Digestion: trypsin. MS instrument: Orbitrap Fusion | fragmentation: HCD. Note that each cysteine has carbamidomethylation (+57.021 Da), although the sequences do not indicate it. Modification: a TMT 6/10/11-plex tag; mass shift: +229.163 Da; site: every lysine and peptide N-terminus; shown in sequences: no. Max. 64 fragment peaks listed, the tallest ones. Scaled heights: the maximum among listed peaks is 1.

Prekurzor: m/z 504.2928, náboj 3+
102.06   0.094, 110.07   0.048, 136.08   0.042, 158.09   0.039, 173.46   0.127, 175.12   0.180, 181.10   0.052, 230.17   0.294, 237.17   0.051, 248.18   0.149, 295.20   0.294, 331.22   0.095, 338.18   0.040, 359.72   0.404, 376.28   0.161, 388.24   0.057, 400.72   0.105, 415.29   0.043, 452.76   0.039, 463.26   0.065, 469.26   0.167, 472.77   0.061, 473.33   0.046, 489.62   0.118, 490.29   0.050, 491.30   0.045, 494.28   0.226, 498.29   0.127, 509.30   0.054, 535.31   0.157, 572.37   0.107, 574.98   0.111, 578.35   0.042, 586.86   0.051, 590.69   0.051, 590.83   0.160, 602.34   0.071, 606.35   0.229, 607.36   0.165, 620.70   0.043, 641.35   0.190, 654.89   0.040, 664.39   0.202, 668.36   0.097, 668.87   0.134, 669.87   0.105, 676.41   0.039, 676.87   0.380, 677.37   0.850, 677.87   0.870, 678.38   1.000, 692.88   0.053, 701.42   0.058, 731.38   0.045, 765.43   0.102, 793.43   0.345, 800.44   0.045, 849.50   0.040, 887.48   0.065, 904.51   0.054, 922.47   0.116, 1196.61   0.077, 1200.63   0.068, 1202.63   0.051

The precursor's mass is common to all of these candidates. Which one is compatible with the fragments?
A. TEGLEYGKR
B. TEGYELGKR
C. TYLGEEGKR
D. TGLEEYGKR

C fits best. Per candidate, the matched b and y ions number 6 for A, 6 for B, 14 for C and 7 for D.

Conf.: 99%
Annotation: 102.06 = Imm-E, 136.08 = Imm-Y, 158.09 = y1-NH3, 175.12 = y1, 230.17 = cleaved tag, 295.20 = y3++, 331.22 = b1, 359.72 = y4++, 452.76 = y6++, 494.28 = b2, 498.29 = p-H2O+++, 509.30 = y7++, 572.37 = y3-NH3, 590.83 = y8++, 607.36 = b3, 664.39 = b4, 668.87 = b8++, 701.42 = y4-NH3, 765.43 = a5, 793.43 = b5, 887.48 = y6-NH3, 904.51 = y6, 922.47 = b6